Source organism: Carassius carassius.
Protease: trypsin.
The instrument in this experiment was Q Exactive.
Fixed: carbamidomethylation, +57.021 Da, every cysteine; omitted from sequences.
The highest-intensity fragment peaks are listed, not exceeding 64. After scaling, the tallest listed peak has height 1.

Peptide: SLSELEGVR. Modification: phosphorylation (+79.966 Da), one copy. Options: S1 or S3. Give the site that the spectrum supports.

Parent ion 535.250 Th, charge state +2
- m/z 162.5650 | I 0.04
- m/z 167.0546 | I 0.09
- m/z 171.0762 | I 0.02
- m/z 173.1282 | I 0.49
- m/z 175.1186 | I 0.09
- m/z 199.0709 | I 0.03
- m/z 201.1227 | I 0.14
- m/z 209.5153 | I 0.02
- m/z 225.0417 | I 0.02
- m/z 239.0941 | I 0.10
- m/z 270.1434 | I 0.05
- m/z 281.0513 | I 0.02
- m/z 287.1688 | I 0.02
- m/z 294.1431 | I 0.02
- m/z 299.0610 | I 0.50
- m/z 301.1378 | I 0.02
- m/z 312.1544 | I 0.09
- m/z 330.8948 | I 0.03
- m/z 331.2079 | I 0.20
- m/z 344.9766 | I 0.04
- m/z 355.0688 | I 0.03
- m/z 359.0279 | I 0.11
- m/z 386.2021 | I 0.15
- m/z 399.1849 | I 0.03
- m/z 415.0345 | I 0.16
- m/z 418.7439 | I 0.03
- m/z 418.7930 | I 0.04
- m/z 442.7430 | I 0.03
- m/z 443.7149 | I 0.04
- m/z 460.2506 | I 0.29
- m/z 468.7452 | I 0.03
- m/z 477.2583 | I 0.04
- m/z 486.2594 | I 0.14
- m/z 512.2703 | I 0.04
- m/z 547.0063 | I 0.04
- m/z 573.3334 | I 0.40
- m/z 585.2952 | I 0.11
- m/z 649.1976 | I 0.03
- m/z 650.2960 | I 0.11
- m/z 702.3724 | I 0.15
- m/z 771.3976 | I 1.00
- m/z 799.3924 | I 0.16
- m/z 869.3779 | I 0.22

The modification is placed on S3, which gives SLS(+79.97)ELEGVR. With the modification on S3 there is a fit to b2 at 201.1227 and y7 at 869.3779; with it on S1 there is not.

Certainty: 99%
Labelled peaks: 173.1282 [a2]; 175.1186 [y1]; 201.1227 [b2]; 270.1434 [b3-H3PO4]; 287.1688 [y5++]; 331.2079 [y3]; 386.2021 [y7-H3PO4++]; 399.1849 [b4-H3PO4]; 442.7430 [y8-H3PO4++]; 460.2506 [y4]; 486.2594 [precursor-H3PO4++]; 512.2703 [b5-H3PO4]; 573.3334 [y5]; 702.3724 [y6]; 771.3976 [y7-H3PO4]; 869.3779 [y7]